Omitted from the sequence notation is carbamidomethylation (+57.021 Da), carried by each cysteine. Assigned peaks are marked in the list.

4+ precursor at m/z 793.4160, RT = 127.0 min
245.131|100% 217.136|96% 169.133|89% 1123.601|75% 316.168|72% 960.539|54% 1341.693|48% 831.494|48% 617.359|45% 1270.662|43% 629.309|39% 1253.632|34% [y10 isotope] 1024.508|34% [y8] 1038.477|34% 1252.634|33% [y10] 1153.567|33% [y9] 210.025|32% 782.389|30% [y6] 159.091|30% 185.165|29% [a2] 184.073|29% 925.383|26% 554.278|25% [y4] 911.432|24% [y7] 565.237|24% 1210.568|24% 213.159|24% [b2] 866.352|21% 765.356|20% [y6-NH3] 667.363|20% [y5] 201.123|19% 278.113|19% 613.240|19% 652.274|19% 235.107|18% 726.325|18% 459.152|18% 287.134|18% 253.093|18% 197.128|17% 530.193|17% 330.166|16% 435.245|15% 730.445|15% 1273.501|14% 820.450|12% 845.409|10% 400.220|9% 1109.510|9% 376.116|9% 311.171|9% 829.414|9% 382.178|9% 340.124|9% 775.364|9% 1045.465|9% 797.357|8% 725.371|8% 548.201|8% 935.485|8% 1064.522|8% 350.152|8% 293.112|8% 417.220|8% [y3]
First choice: VITLDTNFSPVNQLYNVVELEDIHQNR
How sure: highly likely
Molecular formula: C140H220N38O46; Error: +9.6 ppm; Explained intensity: 19%; Bonds covered: 9 of 26; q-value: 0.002; Measured neutral mass: 3169.635 Da

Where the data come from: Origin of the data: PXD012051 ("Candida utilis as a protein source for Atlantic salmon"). The origin of the sample is Salmo salar. Enzymatic digestion was performed using trypsin. Instrument = Q Exactive.